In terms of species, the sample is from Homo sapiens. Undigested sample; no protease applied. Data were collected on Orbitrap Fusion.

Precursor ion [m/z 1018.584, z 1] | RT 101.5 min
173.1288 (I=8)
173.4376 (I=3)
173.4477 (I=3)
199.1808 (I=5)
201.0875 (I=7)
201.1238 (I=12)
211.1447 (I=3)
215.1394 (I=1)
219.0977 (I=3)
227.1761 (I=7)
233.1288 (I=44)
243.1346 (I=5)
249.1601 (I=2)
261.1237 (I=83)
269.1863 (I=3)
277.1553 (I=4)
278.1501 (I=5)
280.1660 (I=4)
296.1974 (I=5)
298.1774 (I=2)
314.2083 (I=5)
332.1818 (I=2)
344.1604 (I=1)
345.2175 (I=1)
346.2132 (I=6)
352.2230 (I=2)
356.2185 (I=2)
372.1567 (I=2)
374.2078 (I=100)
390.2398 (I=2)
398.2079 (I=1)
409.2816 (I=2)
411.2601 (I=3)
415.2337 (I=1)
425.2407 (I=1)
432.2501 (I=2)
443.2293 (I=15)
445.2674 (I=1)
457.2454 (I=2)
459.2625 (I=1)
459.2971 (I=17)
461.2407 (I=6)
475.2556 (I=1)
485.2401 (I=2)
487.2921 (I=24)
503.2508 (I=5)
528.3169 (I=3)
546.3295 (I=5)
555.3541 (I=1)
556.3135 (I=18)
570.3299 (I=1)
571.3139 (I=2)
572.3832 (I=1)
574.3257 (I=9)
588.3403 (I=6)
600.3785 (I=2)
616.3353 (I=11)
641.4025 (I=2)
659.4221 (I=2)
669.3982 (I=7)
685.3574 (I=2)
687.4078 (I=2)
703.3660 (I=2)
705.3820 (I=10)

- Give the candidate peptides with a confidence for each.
  SIIPYLLEA
Match confidence: 98%
Other candidates: none

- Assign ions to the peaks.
  556.3135  b5-H2O
201.1238  b2
705.3820  y6
574.3257  b5
173.1288  a2
201.0875  y2-H2O
669.3982  b6-H2O
546.3295  a5
314.2083  b3
411.2601  b4
219.0977  y2
687.4078  b6
332.1818  y3
445.2674  y4

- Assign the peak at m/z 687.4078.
  Assignment for m/z 687.4078: b6, i.e. the first 6 residues (SIIPYL), charge 1+.

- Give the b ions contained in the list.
  b2, b3, b4, b5 and b6.

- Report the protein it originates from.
  Neuron navigator 2 (NAV2, Q8IVL1), residues 2365 to 2373.